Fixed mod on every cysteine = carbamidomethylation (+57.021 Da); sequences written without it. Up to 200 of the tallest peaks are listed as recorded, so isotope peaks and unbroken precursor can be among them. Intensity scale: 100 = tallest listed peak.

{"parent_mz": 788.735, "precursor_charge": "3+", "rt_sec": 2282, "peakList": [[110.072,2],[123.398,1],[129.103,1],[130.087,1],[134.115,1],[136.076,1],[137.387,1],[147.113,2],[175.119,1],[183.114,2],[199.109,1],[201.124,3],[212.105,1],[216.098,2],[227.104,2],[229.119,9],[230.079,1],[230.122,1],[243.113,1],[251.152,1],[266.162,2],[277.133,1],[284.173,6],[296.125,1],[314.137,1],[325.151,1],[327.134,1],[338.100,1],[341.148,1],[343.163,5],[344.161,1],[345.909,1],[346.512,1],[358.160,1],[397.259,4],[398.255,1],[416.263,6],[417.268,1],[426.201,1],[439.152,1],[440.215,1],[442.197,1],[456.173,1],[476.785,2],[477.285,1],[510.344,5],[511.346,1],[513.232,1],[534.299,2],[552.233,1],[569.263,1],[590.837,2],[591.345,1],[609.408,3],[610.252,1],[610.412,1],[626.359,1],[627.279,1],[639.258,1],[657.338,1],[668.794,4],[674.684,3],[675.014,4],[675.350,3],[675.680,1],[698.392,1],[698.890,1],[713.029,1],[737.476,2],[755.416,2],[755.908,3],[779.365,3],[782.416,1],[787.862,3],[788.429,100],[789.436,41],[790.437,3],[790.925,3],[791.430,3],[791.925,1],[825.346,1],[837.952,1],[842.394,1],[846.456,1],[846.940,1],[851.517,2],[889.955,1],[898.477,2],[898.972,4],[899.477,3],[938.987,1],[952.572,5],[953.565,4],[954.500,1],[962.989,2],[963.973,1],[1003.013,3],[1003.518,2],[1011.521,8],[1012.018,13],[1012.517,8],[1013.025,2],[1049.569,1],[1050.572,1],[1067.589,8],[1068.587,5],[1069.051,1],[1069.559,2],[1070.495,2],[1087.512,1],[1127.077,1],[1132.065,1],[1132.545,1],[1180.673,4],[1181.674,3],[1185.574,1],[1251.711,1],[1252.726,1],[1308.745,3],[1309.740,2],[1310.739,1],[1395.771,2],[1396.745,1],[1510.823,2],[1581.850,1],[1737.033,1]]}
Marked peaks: 147.113: y1, 284.173: y2, 397.259: y3, 510.344: y4, 609.408: y5, 737.476: y6, 851.517: y7, 952.572: y8, 476.785: y8²⁺, 1067.589: y9, 534.299: y9²⁺, 1180.673: y10, 590.837: y10²⁺, 1251.711: y11, 626.359: y11²⁺, 1308.745: y12, 1395.771: y13, 698.392: y13²⁺, 755.416: y14²⁺, 790.925: y15²⁺, 898.477: y17²⁺, 962.989: y18²⁺, 1011.521: y19²⁺, 674.684: y19³⁺, 229.119: b2, 343.163: b3, 440.215: b4, 569.263: b5, 129.103: y1-H2O, 130.087: y1-NH3, 266.162: y2-H2O, 1049.569: y9-H2O, 1050.572: y9-NH3, 782.416: y15-NH3²⁺, 846.456: y16-NH3²⁺, 889.955: y17-NH3²⁺, 1003.013: y19-NH3²⁺, 325.151: b3-H2O, 552.233: b5-NH3, 639.258: b6-NH3, 201.124: a2, 199.109: internal PE-CO, 212.105: internal NP, 216.098: internal SQ, 227.104: internal PE, 230.079: internal DN, 251.152: internal LH, 296.125: internal PES-H2O, 314.137: internal PES, 327.134: internal DNP, 341.148: internal NPE, 344.161: internal TNQ, 442.197: internal PESQ, 456.173: internal DNPE, 513.232: internal PESQA, 627.279: internal PESQAN, 110.072: Imm-H, 230.122: b2 M+1, 477.285: y8²⁺ M+1, 511.346: y4 M+1, 610.412: y5 M+1, 675.014: y19³⁺ M+1, 675.350: y19³⁺ M+2, 675.680: y19³⁺ M+3, 698.890: y13²⁺ M+1, 791.430: y15²⁺ M+1, 791.925: y15²⁺ M+2, 898.972: y17²⁺ M+1, 899.477: y17²⁺ M+2, 1003.518: y19-NH3²⁺ M+1, 1012.018: y19²⁺ M+1, 1012.517: y19²⁺ M+2, 1013.025: y19²⁺ M+3, 1068.587: y9 M+1, 1181.674: y10 M+1, 1309.740: y12 M+1, 1310.739: y12 M+2
Possible identities:
1. IDNPESQANSGALDTNQVLLHK | 99%
Matched intensity: 47%
Bond coverage: 19 of 21
Species: Homo sapiens
Observed mass: 2363.183 Da
Order not shown by the fragments: I1-D2, S6-Q7

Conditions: Organism: Homo sapiens. The proteins had been digested by trypsin. Tandem mass spectra were obtained by HCD.